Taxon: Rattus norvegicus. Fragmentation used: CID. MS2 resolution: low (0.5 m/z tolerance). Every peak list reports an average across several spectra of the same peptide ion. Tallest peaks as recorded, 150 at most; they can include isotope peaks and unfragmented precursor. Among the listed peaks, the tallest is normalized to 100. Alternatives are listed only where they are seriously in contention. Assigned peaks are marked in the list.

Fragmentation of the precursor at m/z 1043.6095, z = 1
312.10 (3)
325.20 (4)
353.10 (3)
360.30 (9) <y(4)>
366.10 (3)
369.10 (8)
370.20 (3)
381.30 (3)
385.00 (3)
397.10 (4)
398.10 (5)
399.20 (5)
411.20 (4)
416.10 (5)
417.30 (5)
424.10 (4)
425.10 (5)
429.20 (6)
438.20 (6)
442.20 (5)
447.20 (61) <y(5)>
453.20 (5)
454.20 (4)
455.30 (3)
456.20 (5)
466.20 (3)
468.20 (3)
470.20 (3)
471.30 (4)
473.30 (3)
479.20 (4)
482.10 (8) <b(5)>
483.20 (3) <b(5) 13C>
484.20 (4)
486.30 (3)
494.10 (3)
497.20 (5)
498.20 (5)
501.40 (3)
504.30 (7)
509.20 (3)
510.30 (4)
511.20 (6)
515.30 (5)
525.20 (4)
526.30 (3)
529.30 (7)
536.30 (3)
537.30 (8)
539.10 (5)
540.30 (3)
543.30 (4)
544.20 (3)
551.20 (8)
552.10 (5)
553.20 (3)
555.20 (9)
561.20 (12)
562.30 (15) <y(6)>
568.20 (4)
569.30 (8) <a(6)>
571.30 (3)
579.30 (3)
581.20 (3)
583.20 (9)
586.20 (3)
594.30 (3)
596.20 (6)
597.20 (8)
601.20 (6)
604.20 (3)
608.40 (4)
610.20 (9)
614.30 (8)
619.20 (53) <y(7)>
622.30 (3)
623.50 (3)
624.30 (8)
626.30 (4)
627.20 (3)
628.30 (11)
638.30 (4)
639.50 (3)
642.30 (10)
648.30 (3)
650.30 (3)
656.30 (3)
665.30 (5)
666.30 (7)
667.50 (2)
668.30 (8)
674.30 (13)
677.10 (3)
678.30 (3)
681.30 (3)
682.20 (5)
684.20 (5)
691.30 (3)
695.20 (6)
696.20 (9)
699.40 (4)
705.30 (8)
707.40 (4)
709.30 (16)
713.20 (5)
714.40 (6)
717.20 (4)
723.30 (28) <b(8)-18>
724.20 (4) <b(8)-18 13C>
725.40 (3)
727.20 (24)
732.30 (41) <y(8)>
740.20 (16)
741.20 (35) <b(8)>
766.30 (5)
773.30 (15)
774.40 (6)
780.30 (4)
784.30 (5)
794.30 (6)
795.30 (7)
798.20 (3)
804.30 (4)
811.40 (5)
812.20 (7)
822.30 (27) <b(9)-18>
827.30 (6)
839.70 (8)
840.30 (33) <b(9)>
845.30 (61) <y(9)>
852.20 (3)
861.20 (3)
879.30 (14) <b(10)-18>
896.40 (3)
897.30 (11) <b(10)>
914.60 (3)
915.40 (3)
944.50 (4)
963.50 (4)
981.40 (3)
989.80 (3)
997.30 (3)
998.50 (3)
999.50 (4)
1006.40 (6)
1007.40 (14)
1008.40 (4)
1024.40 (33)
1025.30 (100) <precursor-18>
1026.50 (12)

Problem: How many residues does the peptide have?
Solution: A total of 11 residues.

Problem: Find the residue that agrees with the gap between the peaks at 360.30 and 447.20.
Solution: Delta = 86.90; match: serine (S) (residue mass 87.03).

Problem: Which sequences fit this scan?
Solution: VVLIGDSGVGK
Reliability: confident, 99%

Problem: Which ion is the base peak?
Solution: m/z 1025.30: precursor-18, the whole peptide after loss of water.

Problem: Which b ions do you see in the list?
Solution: b5, b8, b9 and b10.

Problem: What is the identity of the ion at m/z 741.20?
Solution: m/z 741.20: b(8), the first 8 residues (VVLIGDSG), charge 1+.

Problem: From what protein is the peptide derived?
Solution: Ras-related protein Rab-11A (Rab11a, P62494), residues 14 to 24 (other genes whose proteins hold it: 1).